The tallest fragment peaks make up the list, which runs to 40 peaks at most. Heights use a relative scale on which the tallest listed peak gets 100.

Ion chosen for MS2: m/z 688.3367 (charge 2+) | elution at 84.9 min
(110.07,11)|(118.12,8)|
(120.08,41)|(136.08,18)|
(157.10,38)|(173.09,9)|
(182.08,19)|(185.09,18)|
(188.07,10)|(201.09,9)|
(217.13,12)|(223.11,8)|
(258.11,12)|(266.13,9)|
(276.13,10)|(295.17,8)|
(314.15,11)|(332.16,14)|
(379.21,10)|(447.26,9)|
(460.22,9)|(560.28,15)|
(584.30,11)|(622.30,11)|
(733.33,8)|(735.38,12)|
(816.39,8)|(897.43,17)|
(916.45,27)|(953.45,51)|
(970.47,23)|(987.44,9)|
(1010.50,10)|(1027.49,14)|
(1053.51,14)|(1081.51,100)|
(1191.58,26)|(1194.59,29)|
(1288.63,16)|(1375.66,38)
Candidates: {"SPFQDQLHQLY": "99%"}
Elemental formula: C63H90N16O19
Monoisotopic mass: 1374.6568 Da
Mass error: +1.5 ppm
Backbone bonds with an ion: 8 of 10
Neutral mass: 1374.659 Da
Order not fixed by the main ion series: D5-L7
Assigned peaks:
mz,ion
110.07,imm. H
120.08,imm. F
136.08,imm. Y
157.10,a2
182.08,y1
185.09,b2
266.13,int HQ
276.13,int FQ
295.17,y2
314.15,b3-H2O
332.16,b3
379.21,int QLH
460.22,b4
560.28,y4
816.39,b7
916.45,y7
953.45,b8
1027.49,y8-NH3
1053.51,a9
1081.51,b9
1191.58,y9
1194.59,b10
1288.63,y10
1375.66,precursor

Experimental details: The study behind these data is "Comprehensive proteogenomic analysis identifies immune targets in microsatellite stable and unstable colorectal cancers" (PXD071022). Derived from Homo sapiens. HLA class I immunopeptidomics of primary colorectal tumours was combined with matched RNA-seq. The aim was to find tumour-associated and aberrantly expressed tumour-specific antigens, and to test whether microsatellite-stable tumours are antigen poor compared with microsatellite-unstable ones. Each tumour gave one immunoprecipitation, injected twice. The sample: material: primary tumor tissue (sigmoid colon); clinical group: colon adenocarcinoma; extract: HLA class I peptides (W6/32 immunoprecipitation). Enzyme: none (no digestion step). The instrument was Orbitrap Ascend.